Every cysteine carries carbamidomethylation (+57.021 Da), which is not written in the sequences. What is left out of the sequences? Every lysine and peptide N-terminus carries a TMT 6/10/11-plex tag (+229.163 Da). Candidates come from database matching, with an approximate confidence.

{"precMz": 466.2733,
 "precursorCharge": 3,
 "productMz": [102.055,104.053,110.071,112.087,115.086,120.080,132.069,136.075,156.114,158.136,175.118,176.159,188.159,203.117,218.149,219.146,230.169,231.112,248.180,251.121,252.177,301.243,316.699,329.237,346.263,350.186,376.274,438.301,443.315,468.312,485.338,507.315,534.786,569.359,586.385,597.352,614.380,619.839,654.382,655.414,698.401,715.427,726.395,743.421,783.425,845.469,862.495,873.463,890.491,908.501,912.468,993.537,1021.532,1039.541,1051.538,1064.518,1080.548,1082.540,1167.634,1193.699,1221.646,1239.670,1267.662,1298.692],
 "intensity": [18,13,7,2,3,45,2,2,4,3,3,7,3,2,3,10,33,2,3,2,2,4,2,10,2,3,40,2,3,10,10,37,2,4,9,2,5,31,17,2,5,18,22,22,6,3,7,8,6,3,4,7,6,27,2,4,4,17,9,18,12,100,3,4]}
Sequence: VREEFMK (99%)
Calculated monoisotopic mass: 1395.7950 Da
Share of listed intensity explained: 54%
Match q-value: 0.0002
Taxon: Nematostella vectensis
Order taken from the database: none
What each peak is: imm. E = 102.055 | imm. M = 104.053 | imm. R-NH3 = 112.087 | imm. F = 120.080 | cleaved tag = 230.169 | a1 = 301.243 | b1 = 329.237 | y1 = 376.274 | b2-NH3 = 468.312 | b2 = 485.338 | y2 = 507.315 | y6(2+) = 534.786 | a3 = 586.385 | b3-NH3 = 597.352 | b3 = 614.380 | y3 = 654.382 | a4 = 715.427 | b4-NH3 = 726.395 | b4 = 743.421 | y4 = 783.425 | a5 = 862.495 | b5-NH3 = 873.463 | b5 = 890.491 | y5 = 912.468 | a6 = 993.537 | b6 = 1021.532 | y6-NH3 = 1051.538

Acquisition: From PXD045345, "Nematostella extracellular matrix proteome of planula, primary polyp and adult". Sample source (organism): Nematostella vectensis. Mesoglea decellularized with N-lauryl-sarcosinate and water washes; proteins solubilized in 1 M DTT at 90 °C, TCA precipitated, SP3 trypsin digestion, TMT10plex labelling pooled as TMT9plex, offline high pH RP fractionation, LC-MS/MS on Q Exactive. Proteins were digested with trypsin. Spectrometer: Q Exactive.